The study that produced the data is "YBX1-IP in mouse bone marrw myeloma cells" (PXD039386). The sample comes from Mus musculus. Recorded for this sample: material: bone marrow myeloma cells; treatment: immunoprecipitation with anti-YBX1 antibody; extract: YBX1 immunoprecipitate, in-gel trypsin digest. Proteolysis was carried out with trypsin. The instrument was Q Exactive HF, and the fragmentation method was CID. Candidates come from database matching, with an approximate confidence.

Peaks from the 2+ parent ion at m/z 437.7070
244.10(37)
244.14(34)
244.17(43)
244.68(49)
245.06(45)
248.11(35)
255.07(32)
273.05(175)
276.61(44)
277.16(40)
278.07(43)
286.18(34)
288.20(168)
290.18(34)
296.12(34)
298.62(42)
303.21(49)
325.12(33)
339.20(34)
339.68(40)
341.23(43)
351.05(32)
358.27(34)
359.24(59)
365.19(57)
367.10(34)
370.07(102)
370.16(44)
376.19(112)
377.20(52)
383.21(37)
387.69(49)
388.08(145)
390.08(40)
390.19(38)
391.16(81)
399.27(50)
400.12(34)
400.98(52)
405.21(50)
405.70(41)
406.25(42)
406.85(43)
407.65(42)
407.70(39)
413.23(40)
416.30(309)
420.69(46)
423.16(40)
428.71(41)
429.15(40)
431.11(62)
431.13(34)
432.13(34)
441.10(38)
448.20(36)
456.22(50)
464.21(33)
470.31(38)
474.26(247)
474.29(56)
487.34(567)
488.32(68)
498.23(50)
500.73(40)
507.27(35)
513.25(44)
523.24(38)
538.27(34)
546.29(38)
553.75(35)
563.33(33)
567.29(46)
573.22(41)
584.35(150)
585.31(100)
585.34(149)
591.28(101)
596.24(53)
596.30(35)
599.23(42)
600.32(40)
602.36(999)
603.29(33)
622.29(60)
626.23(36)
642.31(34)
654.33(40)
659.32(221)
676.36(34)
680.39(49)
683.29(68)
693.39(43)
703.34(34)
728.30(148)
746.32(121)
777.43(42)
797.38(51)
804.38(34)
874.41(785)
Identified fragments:
y4++ 244.17
a2 245.06
b2 273.05
y2-NH3 286.18
y2 303.21
b3-H2O 370.07
b3 388.08
y3-NH3 399.27
y3 416.30
b4-H2O 441.10
y4-NH3 470.31
y4 487.34
y5-H2O 584.35
y5-NH3 585.34
y5 602.36
b6 728.30
p 874.41
Interpretation: C(+39.99)EDALRK [75%]
Neutral mass: 873.399 Da